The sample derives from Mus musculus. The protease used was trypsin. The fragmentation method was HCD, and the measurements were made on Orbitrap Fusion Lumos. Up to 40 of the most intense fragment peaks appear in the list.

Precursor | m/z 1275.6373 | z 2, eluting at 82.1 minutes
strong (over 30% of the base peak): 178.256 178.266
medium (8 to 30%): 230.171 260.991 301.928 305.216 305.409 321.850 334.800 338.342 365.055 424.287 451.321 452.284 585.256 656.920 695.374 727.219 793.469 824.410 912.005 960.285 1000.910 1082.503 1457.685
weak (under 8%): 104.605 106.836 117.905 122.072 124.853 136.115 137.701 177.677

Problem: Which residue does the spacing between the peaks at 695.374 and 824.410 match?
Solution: gap=129.036; residue=glutamate (E); residue mass=129.043

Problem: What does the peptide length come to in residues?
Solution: Residue count: 15.

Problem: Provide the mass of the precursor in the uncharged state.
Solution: Multiplying (m/z − 1.00728) by 2 gives a neutral mass of 2549.260 Da.

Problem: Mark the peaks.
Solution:
m/z 451.32: y1
m/z 793.47: y4
m/z 452.28: b1
m/z 695.37: b3
m/z 824.41: b4
m/z 1082.50: b6
m/z 1457.69: b9
m/z 424.29: a1
m/z 305.22: intact tag

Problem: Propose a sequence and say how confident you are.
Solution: {"[TMTpro]-FQDEEEVFEWNNEVK[TMTpro]": 0.99}

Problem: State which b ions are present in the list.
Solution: b1, b3, b4, b6 and b9.

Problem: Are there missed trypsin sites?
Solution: It has none.